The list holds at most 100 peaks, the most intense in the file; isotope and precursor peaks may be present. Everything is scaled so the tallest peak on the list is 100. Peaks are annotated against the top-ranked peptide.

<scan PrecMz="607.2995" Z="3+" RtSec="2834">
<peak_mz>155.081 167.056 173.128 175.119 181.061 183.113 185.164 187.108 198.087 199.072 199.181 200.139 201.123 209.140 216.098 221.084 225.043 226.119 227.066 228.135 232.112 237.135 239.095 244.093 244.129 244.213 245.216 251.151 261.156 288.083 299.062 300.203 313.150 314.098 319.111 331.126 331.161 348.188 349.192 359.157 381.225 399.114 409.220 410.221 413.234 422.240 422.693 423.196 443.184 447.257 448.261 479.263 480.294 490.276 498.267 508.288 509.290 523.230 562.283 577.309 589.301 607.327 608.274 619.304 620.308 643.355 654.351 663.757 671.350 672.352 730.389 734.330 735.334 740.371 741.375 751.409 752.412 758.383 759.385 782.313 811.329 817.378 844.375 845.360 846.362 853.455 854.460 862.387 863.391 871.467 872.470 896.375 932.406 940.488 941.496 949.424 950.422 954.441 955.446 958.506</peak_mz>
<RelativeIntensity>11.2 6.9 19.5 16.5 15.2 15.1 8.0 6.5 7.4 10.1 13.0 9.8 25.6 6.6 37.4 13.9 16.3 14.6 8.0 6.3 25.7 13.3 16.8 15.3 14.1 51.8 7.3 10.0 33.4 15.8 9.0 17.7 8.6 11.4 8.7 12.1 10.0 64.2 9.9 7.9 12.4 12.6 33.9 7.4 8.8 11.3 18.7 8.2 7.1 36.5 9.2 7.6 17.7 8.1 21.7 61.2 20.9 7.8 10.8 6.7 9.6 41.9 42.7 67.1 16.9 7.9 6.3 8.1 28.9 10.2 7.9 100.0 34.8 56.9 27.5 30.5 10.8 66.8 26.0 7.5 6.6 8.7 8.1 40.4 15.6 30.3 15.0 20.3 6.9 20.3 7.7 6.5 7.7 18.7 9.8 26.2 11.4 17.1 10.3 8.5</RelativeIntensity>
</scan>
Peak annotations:
261.156 y2
348.188 y3
447.257 y4
562.283 y5
619.304 y6
734.330 y7
862.387 y8
949.424 y9
409.220 b4
508.288 b5
671.350 b6
758.383 b7
871.467 b8
958.506 b9
244.129 y2-NH3
331.161 y3-NH3
359.157 y7-NH3 2+
844.375 y8-H2O
845.360 y8-NH3
422.693 y8-H2O 2+
490.276 b5-H2O
740.371 b7-H2O
853.455 b8-H2O
940.488 b9-H2O
381.225 a4
480.294 a5
643.355 a6
730.389 a7
173.128 int(SL-CO)
183.113 int(SL-H2O)
187.108 int(VS)
198.087 int(SQ-H2O)
201.123 int(SL)
209.140 int(HV-CO)
216.098 int(SQ)
237.135 int(HV)
244.093 int(QD)
251.151 int(IH)
288.083 int(DGD)
331.126 int(SQD)
349.192 y3 iso1
410.221 b4 iso1
423.196 y8-H2O 2+ iso1
448.261 y4 iso1
509.290 b5 iso1
620.308 y6 iso1
672.352 b6 iso1
735.334 y7 iso1
741.375 b7-H2O iso1
759.385 b7 iso1
846.362 y8-NH3 iso1
854.460 b8-H2O iso1
863.391 y8 iso1
872.470 b8 iso1
941.496 b9-H2O iso1
950.422 y9 iso1
Peptide: GTIHVYSLSQDGDVSNK
Probability: 99%
Formula: C77H122N22O29
Calculated monoisotopic mass: 1818.8748 Da
Precursor mass error: +1.0 ppm

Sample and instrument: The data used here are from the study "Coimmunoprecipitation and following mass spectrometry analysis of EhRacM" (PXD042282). Sample: Entamoeba histolytica HM-1:IMSS. Experimental condition: strain: HM-1:IMSS; material: trophozoites; genotype: empty vector (pEhEx-HA mock); treatment: DSP crosslinking; medium: BIS medium; extract: anti-HA co-immunoprecipitation eluate. Digestion: trypsin. Data acquired on Orbitrap Fusion Lumos.